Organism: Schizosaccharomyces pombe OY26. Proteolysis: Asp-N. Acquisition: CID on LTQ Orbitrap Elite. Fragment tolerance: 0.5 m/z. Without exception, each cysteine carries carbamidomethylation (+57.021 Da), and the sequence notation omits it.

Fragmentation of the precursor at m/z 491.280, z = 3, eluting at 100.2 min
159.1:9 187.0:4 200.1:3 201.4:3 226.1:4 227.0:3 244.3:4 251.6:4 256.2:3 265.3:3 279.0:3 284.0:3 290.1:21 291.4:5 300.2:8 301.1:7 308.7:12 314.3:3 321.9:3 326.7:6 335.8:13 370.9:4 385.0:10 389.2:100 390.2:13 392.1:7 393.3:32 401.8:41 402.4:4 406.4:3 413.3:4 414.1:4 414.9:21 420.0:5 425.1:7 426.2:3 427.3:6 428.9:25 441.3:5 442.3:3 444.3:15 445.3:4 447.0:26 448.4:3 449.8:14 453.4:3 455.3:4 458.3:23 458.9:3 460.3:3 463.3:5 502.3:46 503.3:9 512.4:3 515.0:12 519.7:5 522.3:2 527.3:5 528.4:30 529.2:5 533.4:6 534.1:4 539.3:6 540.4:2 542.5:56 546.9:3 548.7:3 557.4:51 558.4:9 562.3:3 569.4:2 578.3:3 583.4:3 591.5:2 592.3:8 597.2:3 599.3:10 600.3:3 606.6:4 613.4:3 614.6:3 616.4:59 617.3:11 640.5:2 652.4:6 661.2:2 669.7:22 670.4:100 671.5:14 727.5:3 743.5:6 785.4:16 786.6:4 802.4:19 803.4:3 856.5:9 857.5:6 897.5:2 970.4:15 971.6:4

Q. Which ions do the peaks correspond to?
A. y2 = 290.1, y3 = 389.2, y4 = 502.3, y5 = 616.4, y5 2+ = 308.7, y6 = 802.4, y6 2+ = 401.8, y7 2+ = 458.3, y8 2+ = 515.0, b4 = 444.3, b5 = 557.4, b6 = 670.4, b6 2+ = 335.8, b7 = 856.5, b7 2+ = 428.9, b8 = 970.4, b9 2+ = 542.5, y5-NH3 = 599.3, y6-NH3 = 785.4, b5-H2O = 539.3, b11 3+ or y11-H2O 3+ = 447.0, imm(W) = 159.1, y3 isotope = 390.2, b4 isotope = 445.3, y4 isotope = 503.3, b5 isotope = 558.4, y5-NH3 isotope = 600.3, y5 isotope = 617.3, b6 isotope = 671.5, y6-NH3 isotope = 786.6, y6 isotope = 803.4, b7 isotope = 857.5, b8 isotope = 971.6

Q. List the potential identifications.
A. DKSIILWNLVRD
ID confidence: 0.99